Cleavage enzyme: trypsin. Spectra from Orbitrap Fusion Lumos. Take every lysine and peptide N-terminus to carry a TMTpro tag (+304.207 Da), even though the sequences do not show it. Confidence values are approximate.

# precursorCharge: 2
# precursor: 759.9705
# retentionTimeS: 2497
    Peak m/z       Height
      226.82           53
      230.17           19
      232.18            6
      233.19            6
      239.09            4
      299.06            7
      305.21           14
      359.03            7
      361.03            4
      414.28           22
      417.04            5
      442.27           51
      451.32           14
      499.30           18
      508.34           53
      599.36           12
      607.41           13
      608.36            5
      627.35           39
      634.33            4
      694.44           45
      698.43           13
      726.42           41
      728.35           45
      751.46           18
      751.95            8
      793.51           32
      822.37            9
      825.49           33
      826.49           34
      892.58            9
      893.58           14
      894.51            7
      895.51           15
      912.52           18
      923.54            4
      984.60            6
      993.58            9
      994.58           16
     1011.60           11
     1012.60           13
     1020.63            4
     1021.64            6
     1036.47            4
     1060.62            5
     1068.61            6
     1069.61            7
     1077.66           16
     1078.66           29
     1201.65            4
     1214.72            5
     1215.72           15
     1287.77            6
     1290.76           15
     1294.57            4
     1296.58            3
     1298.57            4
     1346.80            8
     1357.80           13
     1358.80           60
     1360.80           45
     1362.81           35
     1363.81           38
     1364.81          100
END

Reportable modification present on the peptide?
No, nothing to report.

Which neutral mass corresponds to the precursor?
Neutral mass = 2 × (m/z − 1.00728) = 1517.926 Da.

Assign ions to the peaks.
451.32 is y1 +K, 508.34 is y2 +G, 607.41 is y3 +V, 694.44 is y4 +S, 793.51 is y5 +V, 892.58 is y6 +V, 1020.63 is y7 +Q, 1077.66 is y8 +G, 442.27 is b1 +H, 499.30 is b2 +G, 627.35 is b3 +Q, 726.42 is b4 +V, 825.49 is b5 +V, 912.52 is b6 +S, 1011.60 is b7 +V, 1068.61 is b8 +G, 1060.62 is y8-NH3, 894.51 is b6-H2O, 993.58 is b7-H2O, 414.28 is a1, 599.36 is a3, 698.43 is a4, 305.21 is cleaved tag, 826.49 is b5 13C, 1012.60 is b7 13C, 1069.61 is b8 13C

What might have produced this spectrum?
HGQVVSVGK - fairly high

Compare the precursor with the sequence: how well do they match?
Taking 759.9660 as the calculated m/z, the error equals +5.9 ppm.

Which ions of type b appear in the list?
b1, b2, b3, b4, b5, b6, b7 and b8.

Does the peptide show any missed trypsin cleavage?
The peptide contains none.

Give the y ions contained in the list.
y1, y2, y3, y4, y5, y6, y7 and y8.